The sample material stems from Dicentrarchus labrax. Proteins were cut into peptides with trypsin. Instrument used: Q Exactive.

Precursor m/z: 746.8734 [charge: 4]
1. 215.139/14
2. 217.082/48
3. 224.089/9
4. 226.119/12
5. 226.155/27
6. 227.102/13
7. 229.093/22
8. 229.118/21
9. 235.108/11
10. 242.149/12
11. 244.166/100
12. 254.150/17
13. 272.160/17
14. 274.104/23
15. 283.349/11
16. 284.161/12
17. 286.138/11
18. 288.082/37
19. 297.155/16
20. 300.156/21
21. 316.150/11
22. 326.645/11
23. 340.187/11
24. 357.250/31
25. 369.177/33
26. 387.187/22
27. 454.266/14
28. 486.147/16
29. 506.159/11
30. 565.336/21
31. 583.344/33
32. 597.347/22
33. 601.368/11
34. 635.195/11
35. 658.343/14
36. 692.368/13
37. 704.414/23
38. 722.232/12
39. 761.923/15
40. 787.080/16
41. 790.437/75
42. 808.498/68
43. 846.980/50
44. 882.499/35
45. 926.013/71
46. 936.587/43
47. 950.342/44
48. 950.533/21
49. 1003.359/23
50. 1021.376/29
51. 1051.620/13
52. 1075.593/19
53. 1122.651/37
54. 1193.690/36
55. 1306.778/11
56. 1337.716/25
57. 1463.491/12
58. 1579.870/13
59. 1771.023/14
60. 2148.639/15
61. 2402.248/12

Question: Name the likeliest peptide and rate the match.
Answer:
1. TDDGDMSLDALSALGDTLAADKPKPELPK | 99%

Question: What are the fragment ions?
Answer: [(215.139, "internal TL"), (217.082, "b2"), (226.155, "y2-18"), (227.102, "internal PE"), (229.118, "internal LD"), (242.149, "internal ALG"), (244.166, "y2"), (254.150, "internal ALS-18"), (272.160, "internal ALS"), (274.104, "internal GDT"), (286.138, "internal LGD"), (288.082, "internal DDG"), (300.156, "internal LDA"), (316.150, "internal SLD"), (340.187, "internal PEL"), (357.250, "y3"), (387.187, "internal SLDA"), (486.147, "b5-18"), (565.336, "y5-18"), (583.344, "y5"), (597.347, "y11^2"), (635.195, "b6"), (704.414, "y13^2"), (722.232, "b7"), (761.923, "y14^2"), (790.437, "y15^2"), (808.498, "y7"), (846.980, "y16^2"), (882.499, "y17^2"), (926.013, "y18^2"), (936.587, "y8"), (950.342, "b9"), (1003.359, "b10-18"), (1021.376, "b10"), (1051.620, "y9"), (1075.593, "y21^2"), (1122.651, "y10"), (1193.690, "y11"), (1306.778, "y12"), (1579.870, "y15")]

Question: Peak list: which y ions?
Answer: y2, y3, y5, y7, y8, y9, y10, y11, y12, y13, y14, y15, y16, y17, y18 and y21.

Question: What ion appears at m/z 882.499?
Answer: m/z 882.499 = y17^2; the last 17 residues (ALGDTLAADKPKPELPK), charge 2+.

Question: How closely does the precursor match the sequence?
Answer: Theoretical m/z 746.8747; mass error -1.7 ppm.

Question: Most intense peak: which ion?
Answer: For m/z 244.166, the assignment is y2: the last 2 residues (PK), charge 1+.